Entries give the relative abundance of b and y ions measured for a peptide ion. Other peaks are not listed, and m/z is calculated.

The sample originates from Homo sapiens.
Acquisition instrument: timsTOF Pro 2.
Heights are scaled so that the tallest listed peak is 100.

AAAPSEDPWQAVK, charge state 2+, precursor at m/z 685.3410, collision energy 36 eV
246.181: 39.8 "y2"
317.218: 28.6 "y3"
445.277: 38.5 "y4"
527.246: 39.5 "b6"
631.356: 31.6 "y5"
642.273: 29.9 "b7"
728.409: 100.0 "y6"
843.436: 22.4 "y7"
972.479: 27.6 "y8"
1059.510: 22.0 "y9"
1156.563: 62.2 "y10"
1227.600: 29.9 "y11"

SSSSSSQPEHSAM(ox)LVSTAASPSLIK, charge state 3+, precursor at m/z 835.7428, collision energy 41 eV
260.197: 22.8 "y2"
262.103: 22.3 "b3"
349.135: 34.7 "b4"
436.167: 48.0 "b5"
523.199: 40.7 "b6"
557.366: 72.3 "y5"
593.856: 66.7 "y12(2+)"
644.398: 55.5 "y6"
651.258: 37.0 "b7"
660.262: 41.0 "b13(2+)"
667.373: 54.3 "y13(2+)"
715.435: 44.5 "y7"
716.804: 100.0 "b14(2+)"
766.338: 49.4 "b15(2+)"
786.472: 72.0 "y8"
809.854: 32.1 "b16(2+)"
887.520: 45.9 "y9"
927.985: 38.2 "y18(2+)"
974.552: 51.2 "y10"
974.931: 36.1 "b20(2+)"
1035.530: 40.5 "y20(2+)"
1073.620: 19.9 "y11"
1122.562: 37.3 "y22(2+)"
1166.078: 39.6 "y23(2+)"
1186.704: 33.5 "y12"
1319.517: 3.2 "b13"
1432.601: 18.8 "b14"

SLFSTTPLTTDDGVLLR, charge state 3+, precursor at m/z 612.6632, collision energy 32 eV
288.203: 88.1 "y2"
401.287: 55.7 "y3"
500.355: 62.9 "y4"
536.271: 91.3 "b5"
551.809: 59.3 "y10(2+)"
557.377: 66.0 "y5"
600.335: 61.9 "y11(2+)"
637.319: 72.2 "b6"
650.859: 79.4 "y12(2+)"
672.404: 89.7 "y6"
734.372: 75.8 "b7"
787.431: 100.0 "y7"
818.433: 58.3 "y15(2+)"
888.479: 69.1 "y8"
989.526: 32.5 "y9"
1199.663: 30.9 "y11"
1300.711: 41.7 "y12"

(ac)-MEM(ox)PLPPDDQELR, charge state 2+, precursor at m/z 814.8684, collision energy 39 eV
303.101: 16.2 "b2"
450.136: 100.0 "b3"
545.304: 14.2 "y4"
547.189: 14.6 "b4"
660.273: 18.7 "b5"
660.331: 23.8 "y5"
757.326: 25.2 "b6"
775.358: 15.3 "y6"
872.411: 23.6 "y7"
969.464: 56.9 "y8"
1082.548: 12.8 "y9"
1179.600: 13.3 "y10"

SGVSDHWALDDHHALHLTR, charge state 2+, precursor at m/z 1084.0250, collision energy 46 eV
526.310: 26.8 "y4"
710.431: 100.0 "y6"
840.363: 40.5 "b8"
953.448: 55.6 "b9"
984.549: 40.5 "y8"

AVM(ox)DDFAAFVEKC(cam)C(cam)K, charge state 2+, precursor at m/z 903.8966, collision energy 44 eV
307.143: 61.4 "y2"
433.175: 56.7 "b4"
467.174: 80.0 "y3"
548.202: 71.9 "b5"
595.269: 40.5 "y4"
695.271: 72.9 "b6"
724.312: 63.8 "y5"
766.308: 46.7 "b7"
823.380: 100.0 "y6"
837.345: 72.4 "b8"
970.448: 60.0 "y7"
1041.486: 38.6 "y8"
1112.523: 44.3 "y9"
1374.618: 41.4 "y11"

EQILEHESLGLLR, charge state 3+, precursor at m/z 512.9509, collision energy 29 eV
258.108: 30.3 "b2"
401.287: 39.8 "y3"
458.309: 41.4 "y4"
462.767: 76.6 "y8(2+)"
527.288: 42.9 "y9(2+)"
571.393: 64.4 "y5"
583.830: 100.0 "y10(2+)"
625.325: 36.4 "b11(2+)"
640.372: 82.8 "y11(2+)"
658.425: 89.3 "y6"
704.401: 44.1 "y12(2+)"
787.467: 41.8 "y7"
924.526: 34.5 "y8"
1053.569: 29.1 "y9"